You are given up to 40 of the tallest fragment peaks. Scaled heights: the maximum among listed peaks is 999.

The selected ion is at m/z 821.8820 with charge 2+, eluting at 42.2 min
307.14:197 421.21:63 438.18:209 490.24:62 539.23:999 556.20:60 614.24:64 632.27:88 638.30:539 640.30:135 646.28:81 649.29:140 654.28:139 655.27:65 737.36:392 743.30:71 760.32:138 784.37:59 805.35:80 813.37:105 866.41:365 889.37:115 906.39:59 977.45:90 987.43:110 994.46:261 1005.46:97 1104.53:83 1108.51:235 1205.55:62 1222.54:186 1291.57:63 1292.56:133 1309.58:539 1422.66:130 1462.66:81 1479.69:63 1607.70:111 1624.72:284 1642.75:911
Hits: {"YGISNNQEVVTMC[+57.0215]K": "99%"}
Elemental formula: C68H111N19O24S2
Theoretical neutral mass: 1641.7491 Da
Precursor error: +0.2 ppm
Matched intensity: 82%
Bonds covered: 12 of 13
Precursor neutral mass: 1641.749 Da
Stretches of unproven order: C13-K14
Peak annotations:
307.14	y2
438.18	y3
539.23	y4
638.30	y5
737.36	y6
866.41	y7
994.46	y8
1108.51	y9
1222.54	y10
1309.58	y11
1422.66	y12
1479.69	y13
421.21	b4
649.29	b6
906.39	b8
1005.46	b9
1104.53	b10
977.45	y8-17
1291.57	y11-18
1292.56	y11-17
1462.66	y13-17
632.27	b6-17
760.32	b7-17
889.37	b8-17
813.37	precursor-17^2
1642.75	precursor

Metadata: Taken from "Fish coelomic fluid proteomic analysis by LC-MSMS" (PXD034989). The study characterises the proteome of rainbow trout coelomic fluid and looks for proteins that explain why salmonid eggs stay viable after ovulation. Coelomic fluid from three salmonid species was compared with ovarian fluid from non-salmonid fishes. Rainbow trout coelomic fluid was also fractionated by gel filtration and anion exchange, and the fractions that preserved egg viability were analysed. The digesting enzyme was trypsin. MS used: timsTOF Pro.